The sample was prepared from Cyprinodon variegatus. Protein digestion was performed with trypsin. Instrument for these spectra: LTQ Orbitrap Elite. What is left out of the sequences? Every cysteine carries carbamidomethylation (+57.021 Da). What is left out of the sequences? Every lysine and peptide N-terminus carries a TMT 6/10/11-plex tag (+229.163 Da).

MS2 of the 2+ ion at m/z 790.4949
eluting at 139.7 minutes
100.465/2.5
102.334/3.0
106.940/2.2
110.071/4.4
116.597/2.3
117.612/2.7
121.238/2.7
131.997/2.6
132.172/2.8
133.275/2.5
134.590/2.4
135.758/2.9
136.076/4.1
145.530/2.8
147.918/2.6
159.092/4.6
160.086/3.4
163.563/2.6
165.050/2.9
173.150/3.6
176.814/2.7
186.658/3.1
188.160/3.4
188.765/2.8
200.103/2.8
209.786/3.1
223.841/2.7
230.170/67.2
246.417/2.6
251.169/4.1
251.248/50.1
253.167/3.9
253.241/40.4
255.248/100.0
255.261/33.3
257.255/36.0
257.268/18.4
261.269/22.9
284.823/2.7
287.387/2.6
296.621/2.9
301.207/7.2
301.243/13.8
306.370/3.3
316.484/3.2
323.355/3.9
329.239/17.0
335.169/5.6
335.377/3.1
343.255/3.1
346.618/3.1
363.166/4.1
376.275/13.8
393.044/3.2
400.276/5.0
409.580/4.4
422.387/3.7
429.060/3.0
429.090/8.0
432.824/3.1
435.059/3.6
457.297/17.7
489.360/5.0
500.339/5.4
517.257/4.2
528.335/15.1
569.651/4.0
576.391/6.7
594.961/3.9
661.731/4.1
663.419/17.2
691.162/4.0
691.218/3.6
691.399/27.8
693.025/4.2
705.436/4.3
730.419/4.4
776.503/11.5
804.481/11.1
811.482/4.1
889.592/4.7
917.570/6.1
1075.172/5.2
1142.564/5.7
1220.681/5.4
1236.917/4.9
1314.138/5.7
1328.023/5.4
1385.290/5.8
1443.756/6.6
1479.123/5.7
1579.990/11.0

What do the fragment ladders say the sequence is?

Precursor neutral mass is 1578.975 Da (m/z 790.4949, charge state 2+).

Starting from water plus a proton (19.018), the y series reads from the C-terminus:
y1 376.275: +357.257 = K(+229.16)
y2 489.360: +113.085 = L/I
y3 576.391: +87.031 = S
y4 663.419: +87.028 = S
y5 776.503: +113.084 = L/I
y6 889.592: +113.089 = L/I
From the last y ion to the intact peptide (MH+): 690.39 = an unresolved gap

b fragments, read from the N-terminus, starting with one proton (1.007):
b1 329.239: +328.232 = V with the terminal +229.16
b2 457.297: +128.058 = Q
b3 528.335: +71.038 = A
b4 691.399: +163.064 = Y
b5 804.481: +113.082 = L/I
b6 917.570: +113.089 = L/I

Peptide matched to the spectrum: VQAYIISSLK, computed mass 1578.975 Da. Note that the steps do not separate L from I.

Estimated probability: 0.99
Assignments: 376.275: y1 +K; 489.360: y2 +L; 576.391: y3 +S; 663.419: y4 +S; 776.503: y5 +I; 889.592: y6 +I; 329.239: b1 +V; 457.297: b2 +Q; 528.335: b3 +A; 691.399: b4 +Y; 804.481: b5 +I; 917.570: b6 +I; 301.243: a1; 500.339: a3; 1579.990: prec; 363.166: internal-QAY; 136.076: Imm-Y; 230.170: whole tag